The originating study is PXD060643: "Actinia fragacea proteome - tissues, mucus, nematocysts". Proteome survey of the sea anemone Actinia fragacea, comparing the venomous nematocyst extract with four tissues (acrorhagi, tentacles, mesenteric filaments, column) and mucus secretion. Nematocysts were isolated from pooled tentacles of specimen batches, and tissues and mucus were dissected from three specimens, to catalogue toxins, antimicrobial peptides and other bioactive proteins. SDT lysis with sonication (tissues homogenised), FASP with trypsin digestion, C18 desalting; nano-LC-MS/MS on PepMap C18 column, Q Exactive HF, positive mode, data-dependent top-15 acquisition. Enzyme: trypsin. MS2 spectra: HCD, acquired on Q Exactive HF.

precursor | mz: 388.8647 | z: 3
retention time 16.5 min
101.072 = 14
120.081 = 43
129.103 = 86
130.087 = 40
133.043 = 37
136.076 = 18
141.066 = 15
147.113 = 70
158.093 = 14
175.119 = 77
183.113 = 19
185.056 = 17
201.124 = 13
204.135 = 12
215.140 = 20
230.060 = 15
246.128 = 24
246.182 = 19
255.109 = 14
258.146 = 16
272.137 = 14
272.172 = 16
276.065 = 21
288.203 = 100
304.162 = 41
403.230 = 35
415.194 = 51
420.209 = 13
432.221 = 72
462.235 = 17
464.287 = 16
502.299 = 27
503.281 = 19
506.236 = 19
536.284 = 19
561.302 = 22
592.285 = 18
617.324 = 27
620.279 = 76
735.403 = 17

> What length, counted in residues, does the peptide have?
Its length is 9 residues.

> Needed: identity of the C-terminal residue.
R, arginine.

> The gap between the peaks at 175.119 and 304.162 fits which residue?
Peak-to-peak difference 129.043; matches glutamate (E), residue mass 129.043.

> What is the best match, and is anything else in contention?
DRFSNIQER (99%)

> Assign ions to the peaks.
175.12: y1 | 620.28: b5 | 432.22: y3 | 415.19: y3-NH3 | 120.08: imm F | 304.16: y2 | 506.24: b4 | 592.29: a5 | 462.24: internal-FSNI | 158.09: y1-NH3 | 101.07: imm Q | 272.14: b2 | 255.11: b2-NH3

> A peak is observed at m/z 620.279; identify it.
The signal at m/z 620.279 is annotated b5: the first 5 residues (DRFSN), charge 1+.

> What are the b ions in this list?
b2, b4 and b5.

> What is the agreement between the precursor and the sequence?
Since the calculated m/z is 388.8634, the error works out to +3.4 ppm.

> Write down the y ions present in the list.
y1, y2 and y3.